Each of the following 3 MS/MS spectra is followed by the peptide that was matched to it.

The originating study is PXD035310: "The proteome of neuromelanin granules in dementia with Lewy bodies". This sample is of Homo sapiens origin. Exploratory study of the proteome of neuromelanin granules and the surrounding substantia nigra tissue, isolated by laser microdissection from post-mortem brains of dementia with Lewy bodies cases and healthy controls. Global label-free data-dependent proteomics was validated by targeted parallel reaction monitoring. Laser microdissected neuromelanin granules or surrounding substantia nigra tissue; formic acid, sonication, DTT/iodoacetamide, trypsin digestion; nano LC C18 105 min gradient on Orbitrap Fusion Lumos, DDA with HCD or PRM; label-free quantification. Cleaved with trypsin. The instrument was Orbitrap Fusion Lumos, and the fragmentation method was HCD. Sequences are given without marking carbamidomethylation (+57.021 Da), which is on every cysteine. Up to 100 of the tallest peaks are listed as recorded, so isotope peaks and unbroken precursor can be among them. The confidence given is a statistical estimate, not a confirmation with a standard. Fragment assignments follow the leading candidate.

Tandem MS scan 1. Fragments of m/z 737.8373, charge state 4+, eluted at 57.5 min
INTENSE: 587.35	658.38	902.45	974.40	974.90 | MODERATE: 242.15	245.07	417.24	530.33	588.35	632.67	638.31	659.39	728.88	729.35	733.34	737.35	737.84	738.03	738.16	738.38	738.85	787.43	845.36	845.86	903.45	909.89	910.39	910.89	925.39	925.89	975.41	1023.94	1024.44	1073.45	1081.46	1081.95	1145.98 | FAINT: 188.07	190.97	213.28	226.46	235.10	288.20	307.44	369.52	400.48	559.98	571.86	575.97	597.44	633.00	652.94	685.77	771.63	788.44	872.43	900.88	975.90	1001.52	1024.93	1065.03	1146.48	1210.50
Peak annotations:
288.20 y2
417.24 y3
530.33 y4
587.35 y5
658.38 y6
787.43 y7
902.45 y8
1001.52 y9
845.36 b13++
909.89 b14++
974.40 b15++
1023.94 b16++
1081.46 b17++
1145.98 b18++
900.88 b14-H2O++
242.15 int. AGL
245.07 int. DE
588.35 y5 iso1
659.39 y6 iso1
845.86 b13++ iso1
903.45 y8 iso1
910.39 b14++ iso1
910.89 b14++ iso2
974.90 b15++ iso1
975.41 b15++ iso2
975.90 b15++ iso3
1024.44 b16++ iso1
1081.95 b17++ iso1
1146.48 b18++ iso1
ID: VRLECKEEEEEEEEEVDEAGLELR (prob. 90%)
Mods: only the fixed ones | Theoretical neutral mass: 2947.3241 Da | Bond coverage: 10 of 23 | Order not shown by the fragments: V1-E13, L23-R24

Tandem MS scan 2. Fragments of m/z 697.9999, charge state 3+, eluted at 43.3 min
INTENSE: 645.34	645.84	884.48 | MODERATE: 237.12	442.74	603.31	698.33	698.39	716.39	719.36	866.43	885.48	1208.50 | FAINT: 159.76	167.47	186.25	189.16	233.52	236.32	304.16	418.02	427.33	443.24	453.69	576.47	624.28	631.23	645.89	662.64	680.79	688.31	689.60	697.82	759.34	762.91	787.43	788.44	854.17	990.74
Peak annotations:
304.16 y2
603.31 y5
716.39 y6
787.43 y7
884.48 y8
442.74 y8++
688.31 b6
759.34 b7
453.69 b8++
1208.50 b11
443.24 y8++ iso1
788.44 y7 iso1
885.48 y8 iso1
ID: KTDDVEAM(ox)SSQPALALDER (prob. 90%)
Mods: oxidation on M8 | Theoretical neutral mass: 2090.9790 Da | Bond coverage: 8 of 18 | Order not shown by the fragments: K1-E6, S9-Q11, A15-D17, E18-R19

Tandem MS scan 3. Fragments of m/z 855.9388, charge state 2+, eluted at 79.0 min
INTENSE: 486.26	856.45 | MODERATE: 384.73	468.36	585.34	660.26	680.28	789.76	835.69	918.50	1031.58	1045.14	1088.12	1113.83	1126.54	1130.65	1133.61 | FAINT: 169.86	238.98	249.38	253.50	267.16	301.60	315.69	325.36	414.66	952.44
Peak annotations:
486.26 y4
918.50 y8
1031.58 y9
1130.65 y10
680.28 b6
1126.54 b10
ID: SDQSYVISFVVPNQK (prob. 90%)
Mods: none | Theoretical neutral mass: 1709.8625 Da | Bond coverage: 5 of 14 | Order not shown by the fragments: S1-Y5, S8-V10, P12-K15